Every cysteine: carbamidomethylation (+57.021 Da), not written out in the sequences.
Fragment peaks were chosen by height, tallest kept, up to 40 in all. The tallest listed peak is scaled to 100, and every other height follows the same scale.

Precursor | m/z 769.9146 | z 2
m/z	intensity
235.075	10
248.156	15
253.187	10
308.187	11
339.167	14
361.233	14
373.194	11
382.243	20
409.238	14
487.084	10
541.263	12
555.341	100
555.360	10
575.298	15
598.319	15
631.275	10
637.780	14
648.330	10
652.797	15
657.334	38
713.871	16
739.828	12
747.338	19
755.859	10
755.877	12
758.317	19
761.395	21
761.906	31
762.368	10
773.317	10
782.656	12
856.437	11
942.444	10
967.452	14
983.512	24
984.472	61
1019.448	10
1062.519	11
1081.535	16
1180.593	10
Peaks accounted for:
- 248.156: y2
- 361.233: y3
- 409.238: internal PPLT
- 541.263: b9^2+
- 555.341: y5
- 761.395: prec-17^2+
- 967.452: b8-17
- 983.512: y8
- 984.472: b8
- 1081.535: b9
- 1180.593: y10-18
Potential peptides:
- LLNTNHYQPPLTK [90%]
Elemental formula: C70H111N19O20; Monoisotopic mass: 1537.8253 Da; Precursor mass error: -6.9 ppm; Share of listed intensity explained: 43%; Bonds covered: 5 of 12

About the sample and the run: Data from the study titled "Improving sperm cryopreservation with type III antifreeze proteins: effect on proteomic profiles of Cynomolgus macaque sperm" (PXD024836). Experimental condition: organism: Macaca fascicularis; material: sperm. Digestion: trypsin. Source instrument: timsTOF Pro.